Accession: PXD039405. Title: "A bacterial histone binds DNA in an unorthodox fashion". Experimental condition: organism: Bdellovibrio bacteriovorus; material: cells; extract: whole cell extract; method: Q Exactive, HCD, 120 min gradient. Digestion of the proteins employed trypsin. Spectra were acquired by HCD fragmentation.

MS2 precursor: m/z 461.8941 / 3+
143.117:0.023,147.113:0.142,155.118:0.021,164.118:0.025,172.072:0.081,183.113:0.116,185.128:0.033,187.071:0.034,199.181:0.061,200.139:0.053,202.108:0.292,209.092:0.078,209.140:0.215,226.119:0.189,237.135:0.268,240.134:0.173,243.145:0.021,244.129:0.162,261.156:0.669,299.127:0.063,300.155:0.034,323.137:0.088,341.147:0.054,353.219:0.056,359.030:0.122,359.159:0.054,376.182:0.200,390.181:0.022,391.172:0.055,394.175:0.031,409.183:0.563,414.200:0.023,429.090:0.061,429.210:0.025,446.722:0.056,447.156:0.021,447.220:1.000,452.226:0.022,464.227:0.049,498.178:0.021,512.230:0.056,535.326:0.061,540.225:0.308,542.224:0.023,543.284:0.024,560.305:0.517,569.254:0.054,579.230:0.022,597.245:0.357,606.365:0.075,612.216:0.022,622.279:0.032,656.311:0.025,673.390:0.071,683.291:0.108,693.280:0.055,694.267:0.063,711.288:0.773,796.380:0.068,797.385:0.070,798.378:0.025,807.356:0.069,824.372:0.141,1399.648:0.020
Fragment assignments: 147.11 is y1 +K, 261.16 is y2 +N, 376.18 is y3 +D, 447.22 is y4 +A, 560.31 is y5 +I, 673.39 is y6 +L, 237.14 is b2 +HV, 409.18 is b4 +GD, 540.23 is b5 +M, 597.25 is b6 +G, 299.13 is b6^2, 711.29 is b7 +N, 824.37 is b8 +L, 243.15 is y2-H2O, 244.13 is y2-NH3, 359.16 is y3-NH3, 429.21 is y4-H2O, 543.28 is y5-NH3, 391.17 is b4-H2O, 579.23 is b6-H2O, 693.28 is b7-H2O, 694.27 is b7-NH3, 209.14 is a2, 512.23 is a5, 569.25 is a6, 683.29 is a7, 796.38 is a8, 172.07 is internal GN, 185.13 is internal IA, 187.07 is internal AD, 300.16 is internal IAD, 414.20 is internal IADN, 797.39 is a8 isotope
Putative IDs:
1) HVGDMGNLIADNK (0.99)
Mods: none; Elemental formula: C57H94N18O20S; Calculated mass: 1382.6612 Da; Bond coverage: 10 of 12; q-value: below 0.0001; Taxon: Bdellovibrio bacteriovorus; Order taken from the database: H1-V2, G3-D4